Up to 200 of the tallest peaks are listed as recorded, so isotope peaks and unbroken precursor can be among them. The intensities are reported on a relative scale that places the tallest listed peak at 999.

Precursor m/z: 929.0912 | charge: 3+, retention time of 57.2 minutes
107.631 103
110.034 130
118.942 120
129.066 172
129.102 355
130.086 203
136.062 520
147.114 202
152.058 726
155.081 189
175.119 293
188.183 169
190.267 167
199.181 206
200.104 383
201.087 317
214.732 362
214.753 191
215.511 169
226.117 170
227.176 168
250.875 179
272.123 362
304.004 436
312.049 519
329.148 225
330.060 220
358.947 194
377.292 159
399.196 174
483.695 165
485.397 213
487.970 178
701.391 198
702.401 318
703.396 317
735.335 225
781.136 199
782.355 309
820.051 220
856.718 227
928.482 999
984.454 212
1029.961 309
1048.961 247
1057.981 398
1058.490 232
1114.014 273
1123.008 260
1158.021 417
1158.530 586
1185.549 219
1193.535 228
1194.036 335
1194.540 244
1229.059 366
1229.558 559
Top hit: GAAEAAAEGTKETESEEWRPSNYSSK
Assignment confidence: 90%
Calculated monoisotopic mass: 2784.2475 Da
Precursor error: +1.5 ppm
Share of listed intensity explained: 39%
Backbone bonds with an ion: 9 of 25
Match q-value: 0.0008
Order not fixed by the main ion series: G1-A2, A7-E8, G9-E14, S15-R19, P20-S25
Ions assigned: 129.066 = b2 | 129.102 = y1-H2O | 130.086 = y1-NH3 | 147.114 = y1 | 200.104 = b3 | 272.123 = int(AAE) | 329.148 = b4 | 735.335 = y12²⁺ | 782.355 = y7 | 1048.961 = y18-H2O²⁺ | 1057.981 = y18²⁺ | 1058.490 = y18²⁺ 13C | 1114.014 = y19-NH3²⁺ | 1158.021 = y20²⁺ | 1158.530 = y20²⁺ 13C | 1193.535 = y21²⁺ | 1194.036 = y21²⁺ 13C | 1194.540 = y21²⁺ 13C2 | 1229.059 = y22²⁺ | 1229.558 = y22²⁺ 13C

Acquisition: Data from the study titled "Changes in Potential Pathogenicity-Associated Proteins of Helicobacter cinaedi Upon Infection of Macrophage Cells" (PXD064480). The sample was obtained from Helicobacter cinaedi CCUG 18818 = ATCC BAA-847. Sample conditions: strain: ATCC BAA-847. Proteins were subjected to digestion with trypsin. The instrument was Q Exactive HF.